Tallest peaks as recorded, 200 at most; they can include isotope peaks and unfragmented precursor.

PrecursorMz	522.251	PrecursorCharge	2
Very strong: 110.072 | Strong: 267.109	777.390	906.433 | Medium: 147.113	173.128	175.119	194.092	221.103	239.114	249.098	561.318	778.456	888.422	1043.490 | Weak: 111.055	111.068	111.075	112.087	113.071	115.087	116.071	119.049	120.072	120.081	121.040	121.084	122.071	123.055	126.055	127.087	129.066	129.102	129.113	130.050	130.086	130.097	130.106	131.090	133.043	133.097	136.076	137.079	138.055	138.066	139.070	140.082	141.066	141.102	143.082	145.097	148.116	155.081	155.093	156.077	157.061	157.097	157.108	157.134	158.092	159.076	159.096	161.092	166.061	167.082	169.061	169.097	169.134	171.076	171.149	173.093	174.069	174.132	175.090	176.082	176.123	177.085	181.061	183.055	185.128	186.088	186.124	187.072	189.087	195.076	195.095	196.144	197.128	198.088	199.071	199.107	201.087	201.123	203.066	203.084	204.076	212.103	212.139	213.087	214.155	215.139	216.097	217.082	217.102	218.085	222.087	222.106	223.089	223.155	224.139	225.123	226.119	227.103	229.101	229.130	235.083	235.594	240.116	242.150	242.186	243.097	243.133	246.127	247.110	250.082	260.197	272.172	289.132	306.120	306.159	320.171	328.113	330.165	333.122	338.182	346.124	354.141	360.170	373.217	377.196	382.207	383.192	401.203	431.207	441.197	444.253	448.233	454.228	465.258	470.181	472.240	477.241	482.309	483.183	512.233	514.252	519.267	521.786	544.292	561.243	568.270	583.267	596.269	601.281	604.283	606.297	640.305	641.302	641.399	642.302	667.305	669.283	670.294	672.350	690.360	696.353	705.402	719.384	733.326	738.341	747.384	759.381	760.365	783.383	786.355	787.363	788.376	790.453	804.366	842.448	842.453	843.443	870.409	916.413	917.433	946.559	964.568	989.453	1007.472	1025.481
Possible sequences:
- HESELAAMR 0.99
Calculated mass: 1042.4866 Da
Bonds covered: 8 of 8
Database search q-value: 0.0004
Precursor neutral mass: 1042.487 Da
Order not shown by the fragments: none
Peak labels: 110.07 = imm H; 111.08 = imm H isotope; 112.09 = imm R-17; 115.09 = int(AA-28); 129.11 = imm R; 143.08 = int(AA); 157.11 = y1-18; 157.13 = int(LA-28); 158.09 = y1-17; 159.10 = y1-17 isotope; 175.09 = int(AM-28); 175.12 = y1; 176.12 = y1 isotope; 185.13 = int(LA); 189.09 = int(ES-28); 199.07 = int(ES-18); 203.08 = int(AM); 215.14 = int(EL-28); 217.08 = int(ES); 218.09 = int(ES) isotope; 225.12 = int(EL-18); 239.11 = a2; 240.12 = a2 isotope; 243.13 = int(EL); 249.10 = b2-18; 267.11 = b2; 289.13 = y2-17; 306.16 = y2; 328.11 = int(ESE-18); 330.17 = int(SEL); 346.12 = int(ESE); 354.14 = b3; 360.17 = y3-17; 377.20 = y3; 401.20 = int(SELA); 431.21 = y4-17; 448.23 = y4; 483.18 = b4; 544.29 = y5-17; 561.32 = y5; 568.27 = a5; 596.27 = b5; 667.31 = b6; 672.35 = y6-18; 690.36 = y6; 738.34 = b7; 759.38 = y7-18; 760.37 = y7-17; 777.39 = y7; 888.42 = y8-18; 906.43 = y8; 1043.49 = p

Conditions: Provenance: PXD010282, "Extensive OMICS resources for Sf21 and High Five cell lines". Species in the dataset: Spodoptera frugiperda and Trichoplusia ni. Recorded for this sample: strain: Sf21; material: cells; extract: tryptic peptides, high pH reversed-phase prefractionated; method: MaxQuant Andromeda peak list, HCD FTMS. Enzymatic digestion was performed using trypsin. The software merged each recognised isotope cluster into one peak at charge 1.